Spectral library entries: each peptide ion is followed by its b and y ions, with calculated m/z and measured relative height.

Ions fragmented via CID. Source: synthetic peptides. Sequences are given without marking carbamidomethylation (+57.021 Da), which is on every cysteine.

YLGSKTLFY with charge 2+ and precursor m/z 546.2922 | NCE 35
182.081 10 y1
275.155 1 b5(2+)
277.155 28 b2
329.150 12 y2
334.176 2 b3
336.192 1 y5(2+)
382.221 1 b7(2+)
408.219 1 y7(2+)
421.208 2 b4
442.234 2 y3
455.755 6 b8(2+)
464.761 1 y8(2+)
650.351 1 b6
671.376 4 y5
758.408 4 y6
763.435 14 b7
815.430 100 y7
910.503 26 b8
928.514 3 y8

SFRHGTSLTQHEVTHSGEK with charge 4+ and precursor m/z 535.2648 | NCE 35
167.092 1 y3(2+)
186.427 1 y5(3+)
196.108 1 b3(2+)
210.608 1 y4(2+)
220.110 1 y6(3+)
229.450 1 b6(3+)
235.108 4 b2
253.133 1 y7(3+)
258.461 3 b7(3+)
264.638 9 b4(2+)
276.155 3 y2
279.138 7 y5(2+)
293.148 10 b5(2+)
296.147 2 y8(3+)
296.156 2 b8(3+)
329.661 8 y6(2+)
329.838 8 b9(3+)
333.177 5 y3
343.672 20 b6(2+)
372.525 2 b10(3+)
379.196 9 y7(2+)
387.188 12 b7(2+)
391.209 4 b3
418.202 36 y11(3+)
418.211 36 b11(3+)
420.209 24 y4
443.717 18 y8(2+)
443.730 18 b8(2+)
455.897 100 y12(3+)
461.225 92 b12(3+)
484.907 25 y13(3+)
494.248 27 b13(3+)
494.254 27 b9(2+)
512.246 40 y9(2+)
518.590 21 y14(3+)
527.930 23 b14(3+)
528.268 23 b4
557.268 12 y5
558.283 26 b10(2+)
573.617 2 b15(3+)
576.276 3 y10(2+)
585.289 4 b5
602.627 7 b16(3+)
621.635 5 b17(3+)
626.799 54 y11(2+)
626.813 54 b11(2+)
635.317 16 y17(3+)
658.315 59 y6
683.341 25 y12(2+)
684.340 12 y18(3+)
686.337 4 b6
691.334 11 b12(2+)
726.857 49 y13(2+)
740.868 7 b13(2+)
757.384 51 y7
773.369 4 b7
777.381 11 y14(2+)
791.392 5 b14(2+)
805.892 11 y15(2+)
859.922 1 b15(2+)
874.422 1 y16(2+)
886.427 19 y8
886.453 19 b8
903.438 1 b16(2+)
931.948 1 b17(2+)
952.472 1 y17(2+)
987.501 1 b9
1023.485 3 y9
1115.559 1 b10
1151.544 1 y10
1252.592 1 y11
1252.618 1 b11

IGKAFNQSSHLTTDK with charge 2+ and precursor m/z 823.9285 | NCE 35
262.140 5 y2
299.208 6 b3
363.187 11 y3
370.245 15 b4
380.211 1 b7(2+)
401.209 1 y7(2+)
464.235 29 y4
467.243 1 b9(2+)
517.313 14 b5
565.775 1 y10(2+)
577.319 15 y5
631.356 11 b6
639.310 3 y11(2+)
642.838 6 b12(2+)
674.828 13 y12(2+)
693.362 6 b13(2+)
714.378 15 y6
738.876 40 y13(2+)
750.876 100 b14(2+)
767.386 31 y14(2+)
801.410 26 y7
846.447 6 b8
888.442 32 y8
933.479 6 b9
1016.501 14 y9
1070.538 18 b10
1130.544 41 y10
1183.622 33 b11
1277.612 35 y11
1284.670 15 b12
1348.649 30 y12
1385.717 4 b13
1476.744 1 y13
1500.744 6 b14
1533.766 1 y14

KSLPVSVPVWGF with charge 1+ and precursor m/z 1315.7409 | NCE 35
409.187 4 y3
426.271 1 b4
508.255 1 y4
525.340 7 b5
605.308 37 y5
612.372 2 b6
704.377 6 y6
711.440 100 b7
791.409 2 y7
808.493 2 b8
890.477 2 y8
907.561 27 b9
987.530 26 y9
1093.641 54 b10
1100.614 7 y10
1150.662 21 b11
1187.646 4 y11

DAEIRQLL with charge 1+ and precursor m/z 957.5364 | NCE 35
316.114 2 b3
373.245 1 y3
429.198 1 b4
529.346 5 y4
585.299 10 b5
642.430 66 y5
713.358 4 b6
771.472 2 y6
826.442 8 b7
842.509 100 y7

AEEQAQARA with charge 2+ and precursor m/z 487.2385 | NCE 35
201.087 30 b2
223.130 2 y4(2+)
246.156 23 y2
317.193 30 y3
322.677 1 y6(2+)
330.130 9 b3
387.199 31 y7(2+)
442.715 100 b8(2+)
445.252 32 y4
451.720 4 y8(2+)
458.188 15 b4
516.289 34 y5
529.225 7 b5
644.347 19 y6
657.284 6 b6
728.321 5 b7
773.390 25 y7

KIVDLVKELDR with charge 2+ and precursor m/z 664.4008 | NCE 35
242.186 3 b2
285.186 1 b5(2+)
290.146 5 y2
341.255 12 b3
380.222 1 y6(2+)
403.230 26 y3
436.764 11 y7(2+)
456.282 29 b4
463.289 1 b8(2+)
494.277 15 y8(2+)
532.273 45 y4
543.811 100 y9(2+)
569.366 19 b5
577.345 3 b10(2+)
600.353 98 y10(2+)
660.367 2 y5
668.434 9 b6
759.436 57 y6
796.529 12 b7
872.520 65 y7
925.572 8 b8
987.547 52 y8
1038.656 6 b9
1086.615 64 y9
1153.683 39 b10
1199.699 10 y10

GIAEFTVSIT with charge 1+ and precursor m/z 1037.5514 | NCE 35
320.182 1 y3
371.193 1 b4
419.250 1 y4
518.261 5 b5
520.298 3 y5
619.309 9 b6
667.366 2 y6
718.377 54 b7
796.409 3 y7
805.409 27 b8
867.446 2 y8
918.493 100 b9
980.530 1 y9